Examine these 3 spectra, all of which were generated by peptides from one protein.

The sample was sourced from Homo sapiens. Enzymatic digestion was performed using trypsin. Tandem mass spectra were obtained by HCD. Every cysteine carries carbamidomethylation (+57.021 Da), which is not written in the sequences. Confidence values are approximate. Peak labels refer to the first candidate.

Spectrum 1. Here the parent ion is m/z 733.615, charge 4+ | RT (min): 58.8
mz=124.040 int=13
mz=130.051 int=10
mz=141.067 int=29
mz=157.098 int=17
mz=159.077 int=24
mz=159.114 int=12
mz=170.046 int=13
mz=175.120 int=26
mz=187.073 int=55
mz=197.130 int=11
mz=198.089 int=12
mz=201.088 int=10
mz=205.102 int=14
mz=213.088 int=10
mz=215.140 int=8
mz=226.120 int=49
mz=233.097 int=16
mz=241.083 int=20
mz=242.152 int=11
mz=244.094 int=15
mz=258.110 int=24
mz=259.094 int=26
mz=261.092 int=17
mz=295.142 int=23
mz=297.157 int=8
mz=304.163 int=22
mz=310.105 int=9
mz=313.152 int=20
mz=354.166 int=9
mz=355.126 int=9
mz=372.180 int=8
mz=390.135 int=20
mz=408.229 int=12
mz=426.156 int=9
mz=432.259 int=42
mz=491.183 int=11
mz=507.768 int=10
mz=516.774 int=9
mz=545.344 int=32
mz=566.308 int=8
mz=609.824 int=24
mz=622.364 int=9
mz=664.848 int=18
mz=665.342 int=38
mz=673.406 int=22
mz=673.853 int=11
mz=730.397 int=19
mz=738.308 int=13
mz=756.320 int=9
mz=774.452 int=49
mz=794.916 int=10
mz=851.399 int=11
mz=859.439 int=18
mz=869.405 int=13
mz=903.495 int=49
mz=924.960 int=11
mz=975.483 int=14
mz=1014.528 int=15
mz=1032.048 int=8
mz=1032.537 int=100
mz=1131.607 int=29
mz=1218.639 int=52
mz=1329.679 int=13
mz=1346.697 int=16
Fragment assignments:
a2	159.077
y1	175.120
b2	187.073
internal LT-H2O	197.130
internal EA	201.088
internal TM-CO	205.102
internal LT	215.140
internal PQ	226.120
internal TM	233.097
internal EE-H2O	241.083
internal IQ	242.152
b3	244.094
internal GEA	258.110
internal EE	259.094
internal ME	261.092
internal PQS-H2O	295.142
internal APQ	297.157
y2	304.163
internal PQS	313.152
internal EEI-H2O	354.166
b4-H2O	355.126
internal EEI	372.180
internal MEE	390.135
y3	432.259
internal TMEE	491.183
y8-H2O++	507.768
y8++	516.774
y4	545.344
y9++	566.308
y10++	609.824
y11-H2O++	664.848
y11-NH3++	665.342
y5	673.406
y11++	673.853
y12++	730.397
b8-H2O	738.308
b8	756.320
y6	774.452
y13++	794.916
b9-H2O	851.399
y14++	859.439
b9	869.405
y7	903.495
y15++	924.960
y16++	975.483
y8-H2O	1014.528
y8	1032.537
y9	1131.607
y10	1218.639
y11-NH3	1329.679
y11	1346.697
First choice: GEGEAPQSLLTMEEIQSVEETQIKER - 0.99

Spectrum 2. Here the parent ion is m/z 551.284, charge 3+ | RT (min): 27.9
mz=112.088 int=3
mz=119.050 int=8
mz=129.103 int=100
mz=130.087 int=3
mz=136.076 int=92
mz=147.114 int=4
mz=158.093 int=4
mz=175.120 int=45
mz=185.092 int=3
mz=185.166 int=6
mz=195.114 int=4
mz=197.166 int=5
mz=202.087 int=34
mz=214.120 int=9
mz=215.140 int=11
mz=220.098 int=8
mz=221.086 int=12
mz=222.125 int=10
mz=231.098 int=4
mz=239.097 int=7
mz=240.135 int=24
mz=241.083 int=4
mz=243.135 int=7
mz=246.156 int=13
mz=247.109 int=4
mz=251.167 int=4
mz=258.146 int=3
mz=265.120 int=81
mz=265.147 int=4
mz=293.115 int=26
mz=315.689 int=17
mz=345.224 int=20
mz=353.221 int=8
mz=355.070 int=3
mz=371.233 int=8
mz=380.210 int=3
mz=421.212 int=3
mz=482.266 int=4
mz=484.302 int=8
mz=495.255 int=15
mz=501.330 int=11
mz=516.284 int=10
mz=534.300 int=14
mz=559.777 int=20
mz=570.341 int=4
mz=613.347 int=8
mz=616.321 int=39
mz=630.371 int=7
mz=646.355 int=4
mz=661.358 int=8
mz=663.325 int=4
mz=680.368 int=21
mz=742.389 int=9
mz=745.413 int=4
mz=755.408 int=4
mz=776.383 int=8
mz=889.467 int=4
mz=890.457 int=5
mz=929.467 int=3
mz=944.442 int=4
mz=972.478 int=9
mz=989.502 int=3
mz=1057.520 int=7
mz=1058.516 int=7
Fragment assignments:
imm(R-NH3)	112.088
imm(Y)	136.076
y1-NH3	158.093
y1	175.120
internal LE-CO	215.140
internal ET	231.098
internal EK-H2O	240.135
internal LE	243.135
y2	246.156
y4++	251.167
internal EK	258.146
a2	265.120
b2	293.115
y5++	315.689
y3	345.224
internal EKL-H2O	353.221
internal EKL	371.233
y6++	380.210
b3	421.212
y4-NH3	484.302
y8++	495.255
y4	501.330
b4-H2O	516.284
b4	534.300
y9++	559.777
y5-NH3	613.347
y10++	616.321
y5	630.371
y11++	680.368
y6-NH3	742.389
y8-NH3	972.478
y8	989.502
First choice: YEKLETEEERVAR - 0.99

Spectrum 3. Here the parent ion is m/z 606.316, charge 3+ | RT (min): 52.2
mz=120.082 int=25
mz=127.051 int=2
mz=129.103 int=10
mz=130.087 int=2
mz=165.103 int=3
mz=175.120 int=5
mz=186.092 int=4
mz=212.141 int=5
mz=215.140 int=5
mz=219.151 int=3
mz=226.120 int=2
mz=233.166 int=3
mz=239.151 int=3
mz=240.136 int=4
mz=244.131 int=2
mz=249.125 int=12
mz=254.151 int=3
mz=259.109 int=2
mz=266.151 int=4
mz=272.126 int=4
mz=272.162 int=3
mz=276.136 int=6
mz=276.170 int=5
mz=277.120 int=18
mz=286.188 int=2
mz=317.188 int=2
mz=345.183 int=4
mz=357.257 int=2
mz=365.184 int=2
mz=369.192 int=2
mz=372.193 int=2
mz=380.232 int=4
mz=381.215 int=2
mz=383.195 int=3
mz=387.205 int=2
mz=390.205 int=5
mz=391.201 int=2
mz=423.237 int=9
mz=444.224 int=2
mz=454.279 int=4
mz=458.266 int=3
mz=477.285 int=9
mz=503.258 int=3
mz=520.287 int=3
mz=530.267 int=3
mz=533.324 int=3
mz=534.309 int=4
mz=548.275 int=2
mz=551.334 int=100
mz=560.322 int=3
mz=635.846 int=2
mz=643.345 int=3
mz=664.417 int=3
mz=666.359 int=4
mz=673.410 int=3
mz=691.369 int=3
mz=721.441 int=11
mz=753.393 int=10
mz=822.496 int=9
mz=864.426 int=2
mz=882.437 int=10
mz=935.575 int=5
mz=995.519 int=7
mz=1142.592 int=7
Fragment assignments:
imm(F)	120.082
y1	175.120
a3	244.131
internal FT	249.125
b3	272.126
internal FQ	276.136
y2	276.170
internal FIE-H2O	372.193
internal FIE	390.205
internal DKF	391.201
y3	423.237
y4-H2O	533.324
y4-NH3	534.309
y4	551.334
y10++	635.846
y5	666.359
y11-NH3++	691.369
y6	753.393
y7-H2O	864.426
y7	882.437
y8	995.519
y9	1142.592
First choice: GDVFQKFIESDKFTR - 0.99

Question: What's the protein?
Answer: Beta-adrenergic receptor kinase 1 (GRK2, P25098).

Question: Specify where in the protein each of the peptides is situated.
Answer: YEKLETEEERVAR (92-104), GDVFQKFIESDKFTR (159-173), GEGEAPQSLLTMEEIQSVEETQIKER (592-617).

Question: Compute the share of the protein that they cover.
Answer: The covered part amounts to 54 of 689 residues (8%).